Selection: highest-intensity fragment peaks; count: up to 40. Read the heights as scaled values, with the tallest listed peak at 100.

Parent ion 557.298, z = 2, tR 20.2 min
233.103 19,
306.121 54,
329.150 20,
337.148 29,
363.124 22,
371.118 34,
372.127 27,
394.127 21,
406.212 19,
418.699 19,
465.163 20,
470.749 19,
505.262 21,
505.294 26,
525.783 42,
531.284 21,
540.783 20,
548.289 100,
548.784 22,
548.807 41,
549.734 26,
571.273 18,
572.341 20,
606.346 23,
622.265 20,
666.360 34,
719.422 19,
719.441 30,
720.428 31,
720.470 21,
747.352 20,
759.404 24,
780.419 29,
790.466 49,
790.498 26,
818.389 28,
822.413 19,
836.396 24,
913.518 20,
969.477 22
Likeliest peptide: (+57.02)-EHALTSGTIK
Confidence in the match: very low
Next best: EH(+57.02)ALTSGTIK - very low
Measured neutral mass: 1112.581 Da
Interpreted peaks (top candidate): [(548.29, "parent-H2O++"), (306.12, "b2-H2O"), (790.47, "y8"), (505.29, "y5"), (836.40, "b8-H2O"), (606.35, "y6"), (548.78, "parent-NH3++"), (719.42, "y7"), (418.70, "b8-H2O++")]

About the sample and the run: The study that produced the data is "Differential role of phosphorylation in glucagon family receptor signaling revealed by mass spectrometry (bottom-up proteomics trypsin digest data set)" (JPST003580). The biological material was derived from Homo sapiens. Sample details: strain: FreeStyle 293-F; material: cells; treatment: biotinylated GCGR antagonist; dose: 1 µM; time: 10 min. Cleaved with trypsin.